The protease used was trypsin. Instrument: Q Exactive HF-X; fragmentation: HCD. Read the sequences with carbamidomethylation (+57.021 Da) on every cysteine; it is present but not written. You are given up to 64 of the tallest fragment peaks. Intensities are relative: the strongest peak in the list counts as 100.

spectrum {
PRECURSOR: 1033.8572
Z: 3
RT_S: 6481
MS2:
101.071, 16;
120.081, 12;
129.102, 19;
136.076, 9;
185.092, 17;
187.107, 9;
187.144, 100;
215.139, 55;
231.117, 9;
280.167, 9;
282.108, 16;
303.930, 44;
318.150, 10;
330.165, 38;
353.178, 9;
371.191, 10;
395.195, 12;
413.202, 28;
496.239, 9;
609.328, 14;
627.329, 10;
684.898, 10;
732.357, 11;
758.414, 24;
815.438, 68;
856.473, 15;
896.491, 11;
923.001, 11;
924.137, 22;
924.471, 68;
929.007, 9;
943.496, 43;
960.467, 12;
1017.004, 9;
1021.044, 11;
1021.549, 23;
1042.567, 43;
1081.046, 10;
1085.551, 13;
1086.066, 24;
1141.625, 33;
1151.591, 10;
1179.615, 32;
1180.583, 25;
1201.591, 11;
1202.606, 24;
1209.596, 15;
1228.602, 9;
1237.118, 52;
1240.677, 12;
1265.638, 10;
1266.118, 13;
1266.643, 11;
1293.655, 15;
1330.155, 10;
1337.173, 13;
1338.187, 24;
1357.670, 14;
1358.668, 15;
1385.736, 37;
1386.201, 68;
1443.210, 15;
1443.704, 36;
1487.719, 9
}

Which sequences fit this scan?
TLDPSIDGMESLEDLDKVVVQGPSTGQLR [99%]

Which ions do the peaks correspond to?
101.071 -> imm. Q, 185.092 -> internal PS, 187.144 -> a2+, 215.139 -> b2+, 330.165 -> b3+, 371.191 -> y7-NH3++, 413.202 -> internal LDPS, 496.239 -> b5-H2O+, 609.328 -> b6-H2O+, 627.329 -> b6+, 684.898 -> y13++, 758.414 -> y7+, 815.438 -> y8+, 856.473 -> y16++, 924.137 -> y26+++, 924.471 -> y26+++ isotope, 943.496 -> y9+, 1021.044 -> y19++, 1021.549 -> y19++ isotope, 1042.567 -> y10+, 1085.551 -> y20++, 1141.625 -> y11+, 1179.615 -> y22++, 1228.602 -> y23-NH3++, 1237.118 -> y23++, 1240.677 -> y12+, 1293.655 -> y24++, 1337.173 -> y25++, 1443.210 -> y27++, 1443.704 -> y27++ isotope